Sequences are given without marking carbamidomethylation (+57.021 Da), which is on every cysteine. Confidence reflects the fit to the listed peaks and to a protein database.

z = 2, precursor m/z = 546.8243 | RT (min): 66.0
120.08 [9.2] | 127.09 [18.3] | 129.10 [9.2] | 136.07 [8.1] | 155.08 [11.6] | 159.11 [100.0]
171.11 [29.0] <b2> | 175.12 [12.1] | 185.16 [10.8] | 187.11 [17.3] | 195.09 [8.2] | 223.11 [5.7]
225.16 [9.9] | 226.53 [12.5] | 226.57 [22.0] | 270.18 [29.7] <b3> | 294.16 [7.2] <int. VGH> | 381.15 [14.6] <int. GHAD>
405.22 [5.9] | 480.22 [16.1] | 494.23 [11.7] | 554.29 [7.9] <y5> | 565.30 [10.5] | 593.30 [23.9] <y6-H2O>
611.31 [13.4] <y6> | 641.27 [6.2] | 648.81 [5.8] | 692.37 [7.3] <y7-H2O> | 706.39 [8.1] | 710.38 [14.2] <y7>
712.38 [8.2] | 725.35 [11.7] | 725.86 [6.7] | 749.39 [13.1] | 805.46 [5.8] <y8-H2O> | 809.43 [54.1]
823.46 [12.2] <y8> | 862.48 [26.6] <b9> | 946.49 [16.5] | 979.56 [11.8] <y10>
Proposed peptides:
1) IGVIVGHADIV, probability 0.99
Modifications: none | Formula: C50H85N13O14 | Theoretical neutral mass: 1091.6339 Da | Mass error: +0.1 ppm | Backbone bonds with an ion: 7 of 10 | Protein match: Transcriptional regulator with HTH domain and aminotransferase domain (Ferpe_0343, H9UAE1) | Protein positions: 254-264 | Precursor neutral mass: 1091.634 Da | Residues whose order the peaks leave open: H7-D9, I10-V11

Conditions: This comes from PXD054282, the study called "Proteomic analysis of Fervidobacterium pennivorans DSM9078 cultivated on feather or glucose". Taxonomy: Fervidobacterium pennivorans DSM 9078. Conditions of this sample: strain: DSM 9078; genome: CP003260. Digestion enzyme: trypsin. Run on Orbitrap Exploris 480.